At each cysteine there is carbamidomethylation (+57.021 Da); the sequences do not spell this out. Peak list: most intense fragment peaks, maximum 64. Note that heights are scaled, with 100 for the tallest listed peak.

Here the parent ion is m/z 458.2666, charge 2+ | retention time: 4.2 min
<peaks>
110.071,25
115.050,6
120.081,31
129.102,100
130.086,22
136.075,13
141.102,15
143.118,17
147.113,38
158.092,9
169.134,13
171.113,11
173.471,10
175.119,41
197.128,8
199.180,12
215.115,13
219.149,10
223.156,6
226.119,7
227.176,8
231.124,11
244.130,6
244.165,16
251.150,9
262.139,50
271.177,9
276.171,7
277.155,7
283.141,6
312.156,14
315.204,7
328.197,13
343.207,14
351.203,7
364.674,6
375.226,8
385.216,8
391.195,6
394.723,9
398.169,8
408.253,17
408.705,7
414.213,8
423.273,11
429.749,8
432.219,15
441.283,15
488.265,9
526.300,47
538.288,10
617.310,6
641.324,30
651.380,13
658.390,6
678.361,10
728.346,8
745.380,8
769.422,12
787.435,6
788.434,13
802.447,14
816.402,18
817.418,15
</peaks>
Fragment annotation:
147.11 y1
262.14 y2
375.23 y3
802.45 y6
769.42 b6
385.22 b6^2
129.10 y1-18
130.09 y1-17
244.13 y2-18
Likeliest peptide: INK(+114.04)ALDK
Reliability: 90%
Alternatives: none
Chemical formula: C39H70N12O13 | Matched intensity: 27% | Backbone bonds with an ion: 4 of 6 | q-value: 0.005 | Species: Mus musculus

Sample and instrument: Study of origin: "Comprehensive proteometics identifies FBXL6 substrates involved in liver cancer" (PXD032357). Sample from Mus musculus. Conditions of this sample: material: liver tissue; health: tumour-adjacent tissue. Proteins were cut into peptides with trypsin. Instrument: Orbitrap Fusion (fragmentation by HCD).